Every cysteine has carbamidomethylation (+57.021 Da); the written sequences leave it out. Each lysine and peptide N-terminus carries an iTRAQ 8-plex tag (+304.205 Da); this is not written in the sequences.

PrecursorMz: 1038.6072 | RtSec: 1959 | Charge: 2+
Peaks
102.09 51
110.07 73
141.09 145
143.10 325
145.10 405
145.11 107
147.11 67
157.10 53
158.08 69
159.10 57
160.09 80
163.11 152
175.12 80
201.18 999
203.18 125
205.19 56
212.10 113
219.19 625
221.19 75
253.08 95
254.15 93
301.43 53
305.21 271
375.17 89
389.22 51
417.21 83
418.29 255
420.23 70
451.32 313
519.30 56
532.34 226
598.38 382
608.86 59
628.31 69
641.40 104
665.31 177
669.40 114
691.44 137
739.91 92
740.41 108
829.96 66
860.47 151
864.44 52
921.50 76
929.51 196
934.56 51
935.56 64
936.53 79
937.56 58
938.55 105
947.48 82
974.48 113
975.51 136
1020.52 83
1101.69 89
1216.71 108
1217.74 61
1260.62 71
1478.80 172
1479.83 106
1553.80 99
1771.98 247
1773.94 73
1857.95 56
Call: LNHKDFDFK
Certainty: 0.99
Close rivals: nothing close
Chemical formula: C75[13C]21H150N23[15N]3O24
Theoretical neutral mass: 2075.1932 Da
Mass error: +3.2 ppm
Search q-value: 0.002
Neutral mass: 2075.200 Da
Residues whose order the peaks leave open: F6-D7
Assignments: 451.32 -> y1; 598.38 -> y2; 860.47 -> y4; 975.51 -> y5; 829.96 -> y8^2; 418.29 -> b1; 532.34 -> b2; 669.40 -> b3; 1101.69 -> b4; 1216.71 -> b5; 608.86 -> b5^2; 1478.80 -> b7; 739.91 -> b7^2; 641.40 -> a3; 110.07 -> imm H; 305.21 -> cleaved tag; 740.41 -> b7^2+i

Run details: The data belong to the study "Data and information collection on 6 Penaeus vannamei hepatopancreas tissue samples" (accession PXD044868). The specimen is from Penaeus vannamei. Conditions of this sample: material: hepatopancreas; treatment: white spot syndrome virus infection; time: 12 h post infection. Digestion enzyme: trypsin. MS/MS acquired on Q Exactive HF.